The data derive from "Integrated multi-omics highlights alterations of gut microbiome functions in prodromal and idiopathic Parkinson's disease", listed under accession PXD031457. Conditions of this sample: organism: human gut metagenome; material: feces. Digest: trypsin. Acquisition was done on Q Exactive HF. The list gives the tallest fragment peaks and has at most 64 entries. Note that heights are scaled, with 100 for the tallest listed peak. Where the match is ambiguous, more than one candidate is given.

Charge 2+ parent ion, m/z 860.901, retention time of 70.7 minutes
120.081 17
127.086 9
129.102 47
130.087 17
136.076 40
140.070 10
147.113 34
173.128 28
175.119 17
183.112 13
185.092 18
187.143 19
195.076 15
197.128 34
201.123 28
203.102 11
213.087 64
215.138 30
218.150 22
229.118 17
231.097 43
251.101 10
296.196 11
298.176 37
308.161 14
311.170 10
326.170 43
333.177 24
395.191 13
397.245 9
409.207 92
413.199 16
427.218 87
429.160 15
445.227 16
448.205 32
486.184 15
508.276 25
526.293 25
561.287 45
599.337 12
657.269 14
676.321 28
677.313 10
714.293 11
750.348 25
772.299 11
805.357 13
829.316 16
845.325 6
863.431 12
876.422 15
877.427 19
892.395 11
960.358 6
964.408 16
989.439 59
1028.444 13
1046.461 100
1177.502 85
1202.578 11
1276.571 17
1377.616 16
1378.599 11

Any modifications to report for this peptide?
The answer is no.

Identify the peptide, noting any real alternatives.
ETITVMGPSEDLDDAK (99%)

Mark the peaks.
129.102,y1-18
130.087,y1-17
147.113,y1
185.092,int(PS)
187.143,int(TI-28)
197.128,int(TI-18)
201.123,y2-17
203.102,a2
213.087,b2-18
215.138,int(TI)
218.150,y2
229.118,int(DL)
231.097,b2
326.170,b3-18
333.177,y3
427.218,b4-18
429.160,int(PSED)
445.227,b4
448.205,y4
561.287,y5
657.269,int(PSEDLD)
676.321,y6
805.357,y7
892.395,y8
989.439,y9
1028.444,y10-18
1046.461,y10
1177.502,y11
1276.571,y12
1377.616,y13

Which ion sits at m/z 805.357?
You are looking at y7 at m/z 805.357, which corresponds to the last 7 residues (EDLDDAK), charge 1+.

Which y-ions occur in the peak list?
y1, y2, y3, y4, y5, y6, y7, y8, y9, y10, y11, y12 and y13.

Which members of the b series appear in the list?
b2 and b4.